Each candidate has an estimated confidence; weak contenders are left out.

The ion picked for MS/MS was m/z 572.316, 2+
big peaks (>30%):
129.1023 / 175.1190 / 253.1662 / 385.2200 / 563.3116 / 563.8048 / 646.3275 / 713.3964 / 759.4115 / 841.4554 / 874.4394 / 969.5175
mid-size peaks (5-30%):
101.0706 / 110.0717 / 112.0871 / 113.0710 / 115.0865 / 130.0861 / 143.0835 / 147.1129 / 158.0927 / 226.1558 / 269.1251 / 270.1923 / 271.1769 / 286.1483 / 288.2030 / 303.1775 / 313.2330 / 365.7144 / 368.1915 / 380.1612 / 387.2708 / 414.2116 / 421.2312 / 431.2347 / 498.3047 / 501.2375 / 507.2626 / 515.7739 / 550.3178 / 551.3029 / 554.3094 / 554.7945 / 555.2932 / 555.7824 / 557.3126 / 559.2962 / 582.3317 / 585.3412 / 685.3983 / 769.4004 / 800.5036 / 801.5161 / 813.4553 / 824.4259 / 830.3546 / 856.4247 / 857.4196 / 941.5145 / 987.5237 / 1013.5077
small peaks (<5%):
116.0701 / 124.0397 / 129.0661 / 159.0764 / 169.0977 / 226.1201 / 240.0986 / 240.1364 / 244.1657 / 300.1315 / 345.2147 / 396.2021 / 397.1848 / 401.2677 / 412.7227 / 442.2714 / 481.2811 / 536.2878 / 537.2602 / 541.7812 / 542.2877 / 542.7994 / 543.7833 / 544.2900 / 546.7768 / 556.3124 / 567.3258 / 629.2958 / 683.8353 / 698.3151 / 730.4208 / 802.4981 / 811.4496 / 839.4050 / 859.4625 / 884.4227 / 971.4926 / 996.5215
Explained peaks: y1 +R at 175.1190; y2 +Q at 303.1775; y3 +Q at 431.2347; y4 +Q at 559.2962; y5 +S at 646.3275; y6 +L at 759.4115; y7 +D at 874.4394; y8^2+ +R at 515.7739; b2 +IR at 270.1923; b3 +D at 385.2200; b4 +L at 498.3047; b5 +S at 585.3412; b6 +Q at 713.3964; b7 +Q at 841.4554; b7^2+ at 421.2312; b8 +Q at 969.5175; y1-NH3 at 158.0927; y2-NH3 at 286.1483; y3-NH3 at 414.2116; y5-NH3 at 629.2958; y7-H2O at 856.4247; y7-NH3 at 857.4196; y8-NH3 at 1013.5077; y8-NH3^2+ at 507.2626; b2-NH3 at 253.1662; b3-NH3 at 368.1915; b4-NH3 at 481.2811; b5-H2O at 567.3258; b7-NH3 at 824.4259; a6 at 685.3983; a7 at 813.4553; a8 at 941.5145; prec-H2O^2+ at 563.3116; prec-NH3^2+ at 563.8048; immonium Q at 101.0706; immonium R-NH3 at 112.0871
Proposed sequence: IRDLSQQQR
ID confidence: very high
PTMs: none
Backbone bonds with an ion: 8 of 8
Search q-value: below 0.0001
From protein: Uncharacterized protein (Amuc_1149, B2UR90)
Location: 30-38
Organism: Akkermansia muciniphila

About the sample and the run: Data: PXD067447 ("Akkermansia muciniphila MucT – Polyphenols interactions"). Sample species: Akkermansia muciniphila ATCC BAA-835. Cleaved with trypsin. Instrument: Orbitrap Exploris 480 (fragmentation by HCD).